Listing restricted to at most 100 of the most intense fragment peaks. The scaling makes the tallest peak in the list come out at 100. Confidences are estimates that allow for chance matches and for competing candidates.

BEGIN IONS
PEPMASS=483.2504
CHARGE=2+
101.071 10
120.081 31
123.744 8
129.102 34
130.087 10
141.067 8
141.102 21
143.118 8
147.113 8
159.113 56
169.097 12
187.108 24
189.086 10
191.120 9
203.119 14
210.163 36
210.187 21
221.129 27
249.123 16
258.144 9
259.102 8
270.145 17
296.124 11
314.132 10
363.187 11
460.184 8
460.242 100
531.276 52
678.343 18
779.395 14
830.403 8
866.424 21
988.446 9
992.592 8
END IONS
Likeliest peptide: VSTFAPSEK
Conf.: 0.99
PTMs: none; Chemical formula: C43H68N10O15; Calculated mass: 964.4866 Da; Precursor mass error: -0.3 ppm; Explained intensity: 74%; Bonds covered: 7 of 8; Source protein: Ubiquinol-cytochrome c reductase iron-sulfur subunit (qcrA, Q0K6A5); Location: 37-45; Species: Cupriavidus necator; Order not shown by the fragments: S7-E8
Peak assignments: y1 at 147.11, y3 at 363.19, y4 at 460.24, y5 at 531.28, y6 at 678.34, y7 at 779.40, y8 at 866.42, b2 at 187.11, y1-H2O at 129.10, y1-NH3 at 130.09, y2-H2O at 258.14, b2-H2O at 169.10, b3-H2O at 270.15, a2 at 159.11, ST internal at 189.09, TF-CO internal at 221.13, TF internal at 249.12, PSE-H2O internal at 296.12, PSE internal at 314.13, F immonium at 120.08

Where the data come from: Taxon: Cupriavidus necator H16. Experimental condition: strain: Re2058/pCB113 (derived from H16); material: promoter pull-down eluate from crude protein extract; medium: mineral salts medium with canola oil and urea; treatment: promoter DNA pull-down. Proteolysis was carried out with trypsin. Analysis was carried out on Q Exactive HF. These are deconvoluted peaks, so an ion of higher charge, the precursor included, can appear at its 1+ m/z.